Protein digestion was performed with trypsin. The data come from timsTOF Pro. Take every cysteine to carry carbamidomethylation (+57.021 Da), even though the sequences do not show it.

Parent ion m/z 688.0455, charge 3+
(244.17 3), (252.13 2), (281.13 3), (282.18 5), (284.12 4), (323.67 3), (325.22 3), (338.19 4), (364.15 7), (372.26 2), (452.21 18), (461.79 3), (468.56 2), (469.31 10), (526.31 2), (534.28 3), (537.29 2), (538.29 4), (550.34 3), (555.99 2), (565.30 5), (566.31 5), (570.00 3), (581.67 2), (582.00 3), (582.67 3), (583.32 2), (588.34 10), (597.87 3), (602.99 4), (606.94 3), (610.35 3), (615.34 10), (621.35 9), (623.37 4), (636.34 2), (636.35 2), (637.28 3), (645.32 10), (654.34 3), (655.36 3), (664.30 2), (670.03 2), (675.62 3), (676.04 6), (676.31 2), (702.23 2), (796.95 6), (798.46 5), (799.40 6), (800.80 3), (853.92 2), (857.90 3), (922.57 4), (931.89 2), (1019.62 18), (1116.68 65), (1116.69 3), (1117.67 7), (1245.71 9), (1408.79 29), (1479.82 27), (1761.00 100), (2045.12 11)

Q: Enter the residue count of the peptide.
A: Number of residues: 19.

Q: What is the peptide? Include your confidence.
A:
1. EATPALAYEPPPVEKPKPK, probability 0.99

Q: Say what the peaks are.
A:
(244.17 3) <y2>, (252.13 2) <?>, (281.13 3) <?>, (282.18 5) <?>, (284.12 4) <b3-H2O>, (323.67 3) <?>, (325.22 3) <?>, (338.19 4) <?>, (364.15 7) <int AYE>, (372.26 2) <y3>, (452.21 18) <b5-H2O>, (461.79 3) <y8^2>, (468.56 2) <?>, (469.31 10) <y4>, (526.31 2) <?>, (534.28 3) <?>, (537.29 2) <?>, (538.29 4) <?>, (550.34 3) <y10-NH3^2>, (555.99 2) <?>, (565.30 5) <b6-H2O>, (566.31 5) <?>, (570.00 3) <?>, (581.67 2) <?>, (582.00 3) <?>, (582.67 3) <?>, (583.32 2) <b6>, (588.34 10) <?>, (597.87 3) <?>, (602.99 4) <?>, (606.94 3) <?>, (610.35 3) <?>, (615.34 10) <?>, (621.35 9) <y17^3>, (623.37 4) <y11^2>, (636.34 2) <b7-H2O>, (636.35 2) <?>, (637.28 3) <?>, (645.32 10) <int PALAYE>, (654.34 3) <b7>, (655.36 3) <?>, (664.30 2) <?>, (670.03 2) <?>, (675.62 3) <?>, (676.04 6) <?>, (676.31 2) <?>, (702.23 2) <?>, (796.95 6) <y14^2>, (798.46 5) <?>, (799.40 6) <b8-H2O>, (800.80 3) <?>, (853.92 2) <?>, (857.90 3) <?>, (922.57 4) <y8>, (931.89 2) <?>, (1019.62 18) <y9>, (1116.68 65) <y10>, (1116.69 3) <?>, (1117.67 7) <?>, (1245.71 9) <y11>, (1408.79 29) <y12>, (1479.82 27) <y13>, (1761.00 100) <y16>, (2045.12 11) <?>